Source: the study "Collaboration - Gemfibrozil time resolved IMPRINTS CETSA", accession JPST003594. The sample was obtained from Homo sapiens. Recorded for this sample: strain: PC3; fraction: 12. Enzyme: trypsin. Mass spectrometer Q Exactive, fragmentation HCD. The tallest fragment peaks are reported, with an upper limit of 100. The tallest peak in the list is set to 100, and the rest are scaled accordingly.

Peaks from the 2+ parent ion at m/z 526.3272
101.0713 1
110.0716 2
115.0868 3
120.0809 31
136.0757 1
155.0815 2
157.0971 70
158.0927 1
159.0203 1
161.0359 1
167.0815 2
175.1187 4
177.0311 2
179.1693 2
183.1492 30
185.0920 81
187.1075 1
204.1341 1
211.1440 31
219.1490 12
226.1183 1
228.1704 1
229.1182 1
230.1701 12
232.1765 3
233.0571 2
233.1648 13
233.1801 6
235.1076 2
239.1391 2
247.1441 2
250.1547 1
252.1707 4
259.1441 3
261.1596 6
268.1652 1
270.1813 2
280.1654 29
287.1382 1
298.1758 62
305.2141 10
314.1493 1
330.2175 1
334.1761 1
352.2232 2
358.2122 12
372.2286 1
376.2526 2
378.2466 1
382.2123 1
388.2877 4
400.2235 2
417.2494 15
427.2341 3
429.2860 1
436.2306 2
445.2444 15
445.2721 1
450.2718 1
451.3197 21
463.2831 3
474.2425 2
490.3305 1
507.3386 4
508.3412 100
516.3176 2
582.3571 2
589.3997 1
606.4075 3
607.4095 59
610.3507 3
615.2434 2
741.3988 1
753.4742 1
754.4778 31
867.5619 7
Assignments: 120.08 immonium F; 157.10 a2; 167.08 b2-H2O; 183.15 int. PL-CO; 185.09 b2; 211.14 int. PL; 219.15 int. FV-CO; 233.16 int. LF-CO; 247.14 int. FV; 261.16 int. LF; 270.18 a3; 280.17 b3-H2O; 298.18 b3; 305.21 whole tag; 358.21 int. PLF; 417.25 a4; 427.23 b4-H2O; 445.24 b4; 451.32 y1; 490.33 y2-H2O; 508.34 y2; 589.40 y3-H2O; 607.41 y3; 754.48 y4; 867.56 y5
Peptide: SPLFVGK[TMTpro] (confidence 95%)
Modified residues: a TMTpro tag on K7; Molecular formula: C44[13C]7H83N9[15N]2O12; Calculated monoisotopic mass: 1050.6398 Da; Error: +0.0 ppm; Matched intensity: 86%; Bonds covered: 5 of 6; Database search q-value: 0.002; Observed mass: 1050.640 Da